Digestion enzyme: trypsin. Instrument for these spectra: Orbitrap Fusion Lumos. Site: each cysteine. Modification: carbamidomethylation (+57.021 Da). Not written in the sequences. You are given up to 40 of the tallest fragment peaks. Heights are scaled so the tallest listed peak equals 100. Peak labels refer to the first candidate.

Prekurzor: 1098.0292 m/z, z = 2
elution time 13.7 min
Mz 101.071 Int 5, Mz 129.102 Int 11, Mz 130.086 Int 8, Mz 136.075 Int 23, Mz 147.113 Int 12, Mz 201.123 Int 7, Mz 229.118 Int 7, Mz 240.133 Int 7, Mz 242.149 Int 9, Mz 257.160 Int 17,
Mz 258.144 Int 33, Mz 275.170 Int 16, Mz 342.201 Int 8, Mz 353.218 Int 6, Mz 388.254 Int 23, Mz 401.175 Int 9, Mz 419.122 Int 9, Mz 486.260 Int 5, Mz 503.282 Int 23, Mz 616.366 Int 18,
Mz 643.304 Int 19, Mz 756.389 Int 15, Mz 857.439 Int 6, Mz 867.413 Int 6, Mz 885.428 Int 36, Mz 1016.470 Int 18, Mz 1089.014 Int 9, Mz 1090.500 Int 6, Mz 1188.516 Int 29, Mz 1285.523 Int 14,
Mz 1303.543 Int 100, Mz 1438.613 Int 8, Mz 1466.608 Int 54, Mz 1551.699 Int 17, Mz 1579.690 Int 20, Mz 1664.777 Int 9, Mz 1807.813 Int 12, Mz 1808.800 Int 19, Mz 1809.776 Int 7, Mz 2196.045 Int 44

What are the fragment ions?
147.113: y1; 275.170: y2; 388.254: y3; 503.282: y4; 616.366: y5; 401.175: b3; 643.304: b5; 756.389: b6; 885.428: b7; 1016.470: b8; 1188.516: b10; 1303.543: b11; 1466.608: b12; 1579.690: b13; 1807.813: b15; 129.102: y1-H2O; 130.086: y1-NH3; 257.160: y2-H2O; 258.144: y2-NH3; 1664.777: y14-NH3; 867.413: b7-H2O; 1285.523: b11-H2O; 857.439: a7; 1438.613: a12; 1551.699: a13; 1089.014: prec-H2O++; 201.123: internal DL-CO; 229.118: internal DL; 242.149: internal LQ; 342.201: internal ILD; 419.122: internal MGDD; 101.071: Imm-Q; 136.075: Imm-Y

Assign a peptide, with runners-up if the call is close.
ERDLELEMGDDYILDLQK - 0.99

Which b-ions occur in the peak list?
b3, b5, b6, b7, b8, b10, b11, b12, b13 and b15.

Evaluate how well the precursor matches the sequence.
That is an error of -1.1 ppm, since the calculated m/z is 1098.0305.